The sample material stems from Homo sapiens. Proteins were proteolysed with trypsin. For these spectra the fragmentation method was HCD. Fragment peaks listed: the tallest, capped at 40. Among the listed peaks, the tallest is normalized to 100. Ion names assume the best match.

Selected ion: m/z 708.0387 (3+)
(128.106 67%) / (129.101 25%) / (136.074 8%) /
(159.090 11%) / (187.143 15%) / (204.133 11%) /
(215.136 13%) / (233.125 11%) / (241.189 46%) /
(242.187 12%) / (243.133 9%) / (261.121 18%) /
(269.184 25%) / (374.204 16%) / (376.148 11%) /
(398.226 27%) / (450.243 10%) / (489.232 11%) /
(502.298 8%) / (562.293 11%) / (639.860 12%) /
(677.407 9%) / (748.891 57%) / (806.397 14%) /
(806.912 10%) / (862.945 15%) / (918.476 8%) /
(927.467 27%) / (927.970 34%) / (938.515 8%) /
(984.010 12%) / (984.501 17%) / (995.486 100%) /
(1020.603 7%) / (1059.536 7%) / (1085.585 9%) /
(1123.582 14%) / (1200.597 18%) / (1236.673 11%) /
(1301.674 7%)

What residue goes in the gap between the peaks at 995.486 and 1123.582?
The two peaks differ by 128.096; this matches lysine (K), residue mass 128.095.

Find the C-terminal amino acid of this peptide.
Arginine, i.e. R.

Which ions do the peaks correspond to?
* 995.486 = y8
* 128.106 = a1
* 748.891 = y12 2+
* 241.189 = a2
* 927.970 = y15 2+ iso1
* 927.467 = y15 2+
* 398.226 = b3
* 269.184 = b2
* 261.121 = int. PY
* 374.204 = int. PYL
* 862.945 = y14 2+
* 1123.582 = y9
* 215.136 = int. LE-CO
* 984.010 = y16 2+
* 489.232 = int. IDPY
* 1236.673 = y10
* 233.125 = int. PY-CO
* 376.148 = int. DPY
* 562.293 = y9 2+
* 450.243 = y3
* 243.133 = int. LE
* 136.074 = imm(Y)
* 502.298 = int. PYLK

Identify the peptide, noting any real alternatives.
- [+42.0106]-LLEIDPYLKPYAVDFQR	good

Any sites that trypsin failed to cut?
Missed cleavages: none.

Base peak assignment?
At m/z 995.486: y8, corresponding to the last 8 residues (PYAVDFQR), charge 1+.

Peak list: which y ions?
y3, y8, y9, y10, y12, y14, y15 and y16.

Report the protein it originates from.
1,4-alpha-glucan-branching enzyme (GBE1, Q04446), residues 31 to 47.